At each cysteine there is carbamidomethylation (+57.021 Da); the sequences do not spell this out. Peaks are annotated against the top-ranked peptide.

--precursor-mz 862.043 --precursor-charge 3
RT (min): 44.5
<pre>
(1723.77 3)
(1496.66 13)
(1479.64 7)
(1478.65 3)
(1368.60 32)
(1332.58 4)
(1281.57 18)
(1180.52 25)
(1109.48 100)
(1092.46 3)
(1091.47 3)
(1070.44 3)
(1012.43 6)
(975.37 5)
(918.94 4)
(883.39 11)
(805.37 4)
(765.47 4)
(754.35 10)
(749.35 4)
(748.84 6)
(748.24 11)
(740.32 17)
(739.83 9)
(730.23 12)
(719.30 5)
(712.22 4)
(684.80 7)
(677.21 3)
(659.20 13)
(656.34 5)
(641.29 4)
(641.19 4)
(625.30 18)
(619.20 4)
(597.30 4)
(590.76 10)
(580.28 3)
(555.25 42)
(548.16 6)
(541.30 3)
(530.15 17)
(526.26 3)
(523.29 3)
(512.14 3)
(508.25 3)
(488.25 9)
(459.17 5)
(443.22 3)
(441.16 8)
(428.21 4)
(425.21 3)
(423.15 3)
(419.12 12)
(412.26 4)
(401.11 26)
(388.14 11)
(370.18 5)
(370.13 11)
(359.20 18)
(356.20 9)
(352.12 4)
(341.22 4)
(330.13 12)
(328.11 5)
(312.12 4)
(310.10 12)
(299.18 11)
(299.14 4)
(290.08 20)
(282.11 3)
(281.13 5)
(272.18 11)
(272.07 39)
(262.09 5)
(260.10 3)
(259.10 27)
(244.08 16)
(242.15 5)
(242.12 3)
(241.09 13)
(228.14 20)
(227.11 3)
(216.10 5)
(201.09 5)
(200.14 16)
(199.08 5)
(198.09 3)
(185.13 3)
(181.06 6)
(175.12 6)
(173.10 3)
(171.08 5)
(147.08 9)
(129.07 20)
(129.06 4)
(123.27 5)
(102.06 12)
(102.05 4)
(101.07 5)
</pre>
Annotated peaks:
- y3, 359.20
- y4, 488.25
- y5, 625.30
- y6, 754.35
- y7, 883.39
- y8, 1012.43
- y9, 1109.48
- y9++, 555.25
- y10, 1180.52
- y10++, 590.76
- y11, 1281.57
- y11++, 641.29
- y12, 1368.60
- y12++, 684.80
- y13, 1496.66
- y13++, 748.84
- y14++, 805.37
- y15, 1723.77
- y16++, 918.94
- b2, 290.08
- b3, 419.12
- b4, 548.16
- b5, 677.21
- b6, 748.24
- b8, 975.37
- y9-H2O, 1091.47
- y9-NH3, 1092.46
- y13-H2O, 1478.65
- y13-NH3, 1479.64
- y13-H2O++, 739.83
- y13-NH3++, 740.32
- b3-H2O, 401.11
- b4-H2O, 530.15
- b5-H2O, 659.20
- b6-H2O, 730.23
- b9-H2O, 1070.44
- int(EEA-H2O), 312.12
- int(EEA), 330.13
- int(INI), 341.22
- int(EEE), 388.14
- int(AINI), 412.26
- int(EAIN), 428.21
- int(NIQS), 443.22
- int(EEEA), 459.17
Candidates: {"ECEEEAINIQSTAPEEEHESPR": "99%"}
Modified residues: only the fixed ones | Monoisotopic mass: 2583.1031 Da | Matched intensity: 58% | Bond coverage: 18 of 21 | Protein match: Utrophin (UTRN, P46939) | Protein positions: 276-297 | Species: Homo sapiens | Measured neutral mass: 2583.107 Da | Residues the ladder does not order: E1-C2, S20-R22

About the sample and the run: Sample from Homo sapiens. Sample conditions: strain: VCaP; material: prostate cancer cell line. Digestion of the proteins employed trypsin. Instrument = Q Exactive Plus; fragmentation = HCD.